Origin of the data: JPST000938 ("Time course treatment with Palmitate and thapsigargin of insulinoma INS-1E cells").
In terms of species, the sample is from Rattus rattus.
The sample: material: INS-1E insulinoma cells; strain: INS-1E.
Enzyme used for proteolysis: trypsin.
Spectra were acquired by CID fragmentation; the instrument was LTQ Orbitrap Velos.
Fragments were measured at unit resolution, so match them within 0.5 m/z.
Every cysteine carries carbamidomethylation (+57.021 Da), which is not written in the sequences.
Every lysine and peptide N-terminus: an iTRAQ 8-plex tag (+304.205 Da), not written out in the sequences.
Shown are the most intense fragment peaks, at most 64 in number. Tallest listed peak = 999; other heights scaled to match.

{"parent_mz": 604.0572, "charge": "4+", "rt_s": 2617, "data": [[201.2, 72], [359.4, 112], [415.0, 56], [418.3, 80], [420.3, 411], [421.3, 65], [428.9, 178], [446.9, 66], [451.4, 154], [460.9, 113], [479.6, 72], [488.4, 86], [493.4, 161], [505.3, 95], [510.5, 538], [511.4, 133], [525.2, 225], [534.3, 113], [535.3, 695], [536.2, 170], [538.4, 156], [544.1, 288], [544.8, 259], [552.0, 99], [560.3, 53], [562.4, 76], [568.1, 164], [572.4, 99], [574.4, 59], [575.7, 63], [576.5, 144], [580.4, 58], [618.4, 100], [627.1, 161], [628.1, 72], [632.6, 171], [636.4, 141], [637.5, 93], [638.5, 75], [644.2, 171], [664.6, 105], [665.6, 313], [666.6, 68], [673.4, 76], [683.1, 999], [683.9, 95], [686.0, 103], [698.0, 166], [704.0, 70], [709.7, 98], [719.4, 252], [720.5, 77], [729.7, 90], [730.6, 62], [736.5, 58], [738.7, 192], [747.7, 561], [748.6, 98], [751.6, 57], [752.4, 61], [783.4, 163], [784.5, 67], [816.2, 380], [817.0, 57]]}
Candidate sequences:
- DDTM(ox)HETEDVKEAIR - near certain, 99%
Modified residues: oxidation on M4 | Formula: C86[13C]14H165N27[15N]2O37S | Intensity explained: 54% | Bond coverage: 10 of 14 | Measured neutral mass: 2412.200 Da | Residues the ladder does not order: H5-E6, V10-K11, A13-R15
Explained peaks: y3 = 359.4 | y4 = 488.4 | y6++ = 510.5 | y7++ = 568.1 | y8++ = 632.6 | y9++ = 683.1 | y11++ = 816.2 | y14+++ = 665.6 | b1 = 420.3 | b2 = 535.3 | b3 = 636.4 | b4 = 783.4 | b7++ = 575.7 | b9++ = 698.0 | b12+++ = 686.0 | b3-H2O = 618.4 | b5++ or y5++ = 460.9 | y10++ or b10++ = 747.7 | b1 M+1 = 421.3 | b2 M+1 = 536.2 | b4 M+1 = 784.5